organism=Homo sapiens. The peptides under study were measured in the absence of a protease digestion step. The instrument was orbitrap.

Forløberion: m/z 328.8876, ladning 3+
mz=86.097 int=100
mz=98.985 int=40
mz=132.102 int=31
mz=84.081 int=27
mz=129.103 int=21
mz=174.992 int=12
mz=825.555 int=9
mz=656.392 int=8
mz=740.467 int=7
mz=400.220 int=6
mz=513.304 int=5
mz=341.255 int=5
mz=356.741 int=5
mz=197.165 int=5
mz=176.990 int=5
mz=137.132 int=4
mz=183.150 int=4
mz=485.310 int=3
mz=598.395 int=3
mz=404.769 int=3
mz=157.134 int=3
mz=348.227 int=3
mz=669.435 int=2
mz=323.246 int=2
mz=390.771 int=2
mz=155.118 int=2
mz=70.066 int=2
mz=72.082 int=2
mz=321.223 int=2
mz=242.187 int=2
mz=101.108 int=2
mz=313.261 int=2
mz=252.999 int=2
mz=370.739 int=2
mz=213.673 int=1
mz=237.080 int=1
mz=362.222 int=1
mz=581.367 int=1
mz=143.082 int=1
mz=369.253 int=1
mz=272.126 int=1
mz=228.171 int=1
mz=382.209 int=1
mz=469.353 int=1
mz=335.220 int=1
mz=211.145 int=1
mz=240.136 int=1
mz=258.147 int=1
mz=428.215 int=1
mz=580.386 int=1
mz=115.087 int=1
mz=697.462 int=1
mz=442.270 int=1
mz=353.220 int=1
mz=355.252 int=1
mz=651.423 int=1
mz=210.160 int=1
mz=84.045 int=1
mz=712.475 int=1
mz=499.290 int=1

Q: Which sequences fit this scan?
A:
1. KVIKEAAIL: 99%

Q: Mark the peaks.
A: y(1) = 132.102, b(2) = 228.171, b(3) = 341.255, b(4) = 469.353, b(5) = 598.395, b(6) = 669.435, b(6)²⁺ = 335.220, b(7) = 740.467, b(7)²⁺ = 370.739, y(4)-H2O = 369.253, b(2)-H2O = 210.160, b(2)-NH3 = 211.145, b(3)-H2O = 323.246, b(5)-H2O = 580.386, b(5)-NH3 = 581.367, b(6)-H2O = 651.423, b(7)-NH3²⁺ = 362.222, a(1) = 101.108, a(3) = 313.261, a(7) = 712.475, int. AA-CO = 115.087, int. AA = 143.082, int. KE-H2O = 240.136, int. IK = 242.187, int. KE = 258.147, int. EAA = 272.126, int. KEAA = 400.220, int. IKEA = 442.270, imm. V = 72.082, imm. E-H2O = 84.045, imm. K-NH3 = 84.081, imm. L/I = 86.097

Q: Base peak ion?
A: The ion imm. L/I accounts for m/z 86.097: the immonium ion of leucine or isoleucine.

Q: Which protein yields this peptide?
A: Protein Niban 1 (NIBAN1, Q9BZQ8), residues 555 to 563.

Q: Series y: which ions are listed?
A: y1.

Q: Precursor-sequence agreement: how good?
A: Referenced to the computed m/z of 328.8866, the error is +3.1 ppm.